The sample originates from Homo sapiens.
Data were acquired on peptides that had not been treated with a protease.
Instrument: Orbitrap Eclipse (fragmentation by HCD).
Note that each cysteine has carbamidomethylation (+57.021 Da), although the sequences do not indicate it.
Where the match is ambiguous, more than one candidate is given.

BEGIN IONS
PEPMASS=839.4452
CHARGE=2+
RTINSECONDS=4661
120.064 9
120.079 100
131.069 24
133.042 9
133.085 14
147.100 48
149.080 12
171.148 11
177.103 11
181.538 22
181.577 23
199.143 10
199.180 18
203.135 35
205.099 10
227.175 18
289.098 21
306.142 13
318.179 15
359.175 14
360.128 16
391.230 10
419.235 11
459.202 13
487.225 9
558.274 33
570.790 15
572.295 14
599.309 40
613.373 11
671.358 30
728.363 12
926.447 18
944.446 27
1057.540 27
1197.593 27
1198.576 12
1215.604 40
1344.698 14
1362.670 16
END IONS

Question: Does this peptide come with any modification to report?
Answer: Nope.

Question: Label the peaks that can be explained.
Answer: 199.143 = b2+, 359.175 = b3+, 487.225 = b4+, 558.274 = b5+, 671.358 = b6+, 728.363 = b7+, 944.446 = b9+, 1057.540 = b10+, 1215.604 = b12+, 1362.670 = b13+, 926.447 = b9-H2O+, 1197.593 = b12-H2O+, 1198.576 = b12-NH3+, 171.148 = a2+, 177.103 = internal GF-CO, 199.180 = internal LL-CO, 205.099 = internal GF, 227.175 = internal LL, 289.098 = internal CQ, 306.142 = internal TGF, 318.179 = internal GFL, 459.202 = internal VCQA, 120.079 = imm. F, 133.042 = imm. C(cam)

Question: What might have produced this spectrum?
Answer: VVCQALGSEITGFLLA 99%

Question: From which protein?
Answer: Secretoglobin family 1D member 1 (SCGB1D1, O95968), residues 22 to 37.

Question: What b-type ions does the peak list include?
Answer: b2, b3, b4, b5, b6, b7, b9, b10, b12 and b13.

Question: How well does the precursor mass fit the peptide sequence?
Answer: The mass error is -2.9 ppm, as the calculated m/z is 839.4476.